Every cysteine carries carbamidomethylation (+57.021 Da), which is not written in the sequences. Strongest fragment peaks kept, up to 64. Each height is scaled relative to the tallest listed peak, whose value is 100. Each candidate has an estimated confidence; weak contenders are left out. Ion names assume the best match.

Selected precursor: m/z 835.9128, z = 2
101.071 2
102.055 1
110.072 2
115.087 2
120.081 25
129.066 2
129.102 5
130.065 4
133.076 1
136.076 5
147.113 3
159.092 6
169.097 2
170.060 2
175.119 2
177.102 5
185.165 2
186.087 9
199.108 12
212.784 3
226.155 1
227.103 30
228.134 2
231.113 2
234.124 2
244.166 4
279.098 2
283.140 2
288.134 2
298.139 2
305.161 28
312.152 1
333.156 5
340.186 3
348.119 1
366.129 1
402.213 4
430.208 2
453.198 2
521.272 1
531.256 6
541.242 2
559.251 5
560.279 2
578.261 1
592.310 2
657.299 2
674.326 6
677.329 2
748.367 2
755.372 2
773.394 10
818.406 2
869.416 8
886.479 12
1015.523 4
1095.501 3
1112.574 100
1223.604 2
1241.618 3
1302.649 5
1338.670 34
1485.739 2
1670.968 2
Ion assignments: a2 = 101.071, imm. E = 102.055, imm. H = 110.072, imm. F = 120.081, b2 = 129.066, y1-H2O = 129.102, imm. Y = 136.076, y1 = 147.113, b3 = 186.087, PE-CO internal = 199.108, y2-H2O = 226.155, PE internal = 227.103, y2 = 244.166, a4 = 305.161, b4 = 333.156, PEI internal = 340.186, a5 = 402.213, b5 = 430.208, PEPE internal = 453.198, y4 = 521.272, a6 = 531.256, b6-H2O = 541.242, b6 = 559.251, PEIVH[+15.9949] internal = 592.310, y5 = 674.326, PEIVH[+15.9949]Y internal = 755.372, y6 = 773.394, y7 = 886.479, y8 = 1015.523, y9 = 1112.574, y10-H2O = 1223.604, y10 = 1241.618, y11 = 1338.670, y12 = 1485.739
Leading candidate: AGGFPEPEIVH[+15.9949]YNPK - strong
Molecular formula: C77H111N19O23
Monoisotopic mass: 1669.8100 Da
Precursor mass error: +0.6 ppm
Explained intensity: 82%

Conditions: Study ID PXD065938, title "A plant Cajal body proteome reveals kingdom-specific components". The analysed material came from Nicotiana benthamiana. Experimental condition: material: leaf; extract: streptavidin-enriched biotinylated proteins; treatment: biotin labelling; method: Q Exactive HF, top7; pooled peak list. The sample was digested using trypsin. Multiply charged fragments may be listed at their singly charged m/z, since the data were charge-deconvoluted.